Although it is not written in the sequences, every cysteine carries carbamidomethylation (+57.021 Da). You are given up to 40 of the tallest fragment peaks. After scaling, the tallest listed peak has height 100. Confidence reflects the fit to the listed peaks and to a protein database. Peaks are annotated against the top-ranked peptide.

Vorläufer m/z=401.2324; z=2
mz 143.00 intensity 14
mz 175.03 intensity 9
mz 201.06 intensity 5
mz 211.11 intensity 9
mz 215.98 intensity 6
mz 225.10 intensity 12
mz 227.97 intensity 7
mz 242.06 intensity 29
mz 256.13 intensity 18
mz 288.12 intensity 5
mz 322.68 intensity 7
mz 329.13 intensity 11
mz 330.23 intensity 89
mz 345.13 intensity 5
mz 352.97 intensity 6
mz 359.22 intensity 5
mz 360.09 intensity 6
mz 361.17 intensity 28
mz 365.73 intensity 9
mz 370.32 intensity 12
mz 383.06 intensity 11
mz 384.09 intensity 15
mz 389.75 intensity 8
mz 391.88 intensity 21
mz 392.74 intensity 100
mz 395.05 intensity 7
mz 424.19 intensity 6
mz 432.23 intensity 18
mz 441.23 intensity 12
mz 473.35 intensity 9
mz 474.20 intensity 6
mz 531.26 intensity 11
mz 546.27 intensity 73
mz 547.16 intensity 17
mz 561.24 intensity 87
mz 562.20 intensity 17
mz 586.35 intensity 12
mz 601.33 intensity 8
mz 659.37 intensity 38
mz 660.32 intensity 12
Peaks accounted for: 175.03 [y1], 361.17 [y3], 432.23 [y4], 546.27 [y5], 659.37 [y6], 330.23 [y6++], 365.73 [y7++], 143.00 [b2], 256.13 [b3], 370.32 [b4], 441.23 [b5], 424.19 [b5-NH3], 547.16 [y5 isotope], 660.32 [y6 isotope]
Match: AAINASVR 99%
Formula: C33H60N12O11
Mass error: -0.3 ppm
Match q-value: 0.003

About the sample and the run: Digestion enzyme: trypsin. The fragments were produced by CID. MS2 resolution: low (0.5 m/z tolerance).